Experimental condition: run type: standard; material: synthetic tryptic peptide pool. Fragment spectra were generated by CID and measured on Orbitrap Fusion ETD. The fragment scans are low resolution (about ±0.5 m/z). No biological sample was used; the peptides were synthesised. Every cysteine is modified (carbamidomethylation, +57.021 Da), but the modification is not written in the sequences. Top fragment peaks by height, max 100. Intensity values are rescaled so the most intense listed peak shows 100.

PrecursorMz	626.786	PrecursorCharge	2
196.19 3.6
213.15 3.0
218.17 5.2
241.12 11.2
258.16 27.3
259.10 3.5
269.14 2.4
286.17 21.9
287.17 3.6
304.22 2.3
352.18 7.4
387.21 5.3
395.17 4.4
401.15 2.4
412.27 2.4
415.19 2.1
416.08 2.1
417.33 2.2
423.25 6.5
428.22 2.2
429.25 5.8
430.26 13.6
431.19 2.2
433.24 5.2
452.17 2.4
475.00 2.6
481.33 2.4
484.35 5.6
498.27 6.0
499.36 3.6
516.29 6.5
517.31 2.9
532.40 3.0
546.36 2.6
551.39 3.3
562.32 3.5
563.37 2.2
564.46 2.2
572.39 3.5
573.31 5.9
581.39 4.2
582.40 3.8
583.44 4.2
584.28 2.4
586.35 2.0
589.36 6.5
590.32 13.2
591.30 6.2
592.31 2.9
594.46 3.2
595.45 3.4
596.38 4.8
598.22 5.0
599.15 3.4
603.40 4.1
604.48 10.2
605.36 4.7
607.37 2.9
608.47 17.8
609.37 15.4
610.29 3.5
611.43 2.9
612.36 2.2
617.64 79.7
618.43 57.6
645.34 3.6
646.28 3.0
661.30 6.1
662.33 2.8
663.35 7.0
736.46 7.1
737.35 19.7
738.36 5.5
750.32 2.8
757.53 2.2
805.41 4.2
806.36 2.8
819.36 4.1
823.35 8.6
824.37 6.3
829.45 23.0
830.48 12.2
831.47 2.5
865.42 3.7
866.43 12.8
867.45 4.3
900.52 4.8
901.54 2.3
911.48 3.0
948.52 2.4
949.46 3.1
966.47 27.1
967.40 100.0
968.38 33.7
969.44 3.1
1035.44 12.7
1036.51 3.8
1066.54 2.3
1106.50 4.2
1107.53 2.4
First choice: WVTEFCPN[Deamidated]AK
Confidence: secure, 98%
Other possibilities: none
Modified residues: deamidation on N8 | Formula: C57H81N13O17S | Monoisotopic mass: 1251.5594 Da | Backbone bonds with an ion: 8 of 9 | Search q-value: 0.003 | Residues whose order the peaks leave open: P7-N8
Fragment annotation: 218.17 y(2), 430.26 y(4), 590.32 y(5), 737.35 y(6), 866.43 y(7), 967.40 y(8), 1066.54 y(9), 286.17 b(2), 387.21 b(3), 516.29 b(4), 663.35 b(5), 823.35 b(6), 1035.44 b(8), 1106.50 b(9), 412.27 y(4)-H2O, 949.46 y(8)-H2O, 498.27 b(4)-H2O, 645.34 b(5)-H2O, 805.41 b(6)-H2O, 258.16 a(2), 617.64 prec-H2O 2+, 431.19 y(4) isotope, 517.31 b(4) isotope, 591.30 y(5) isotope, 738.36 y(6) isotope, 806.36 b(6)-H2O isotope, 867.45 y(7) isotope, 968.38 y(8) isotope, 1036.51 b(8) isotope, 1107.53 b(9) isotope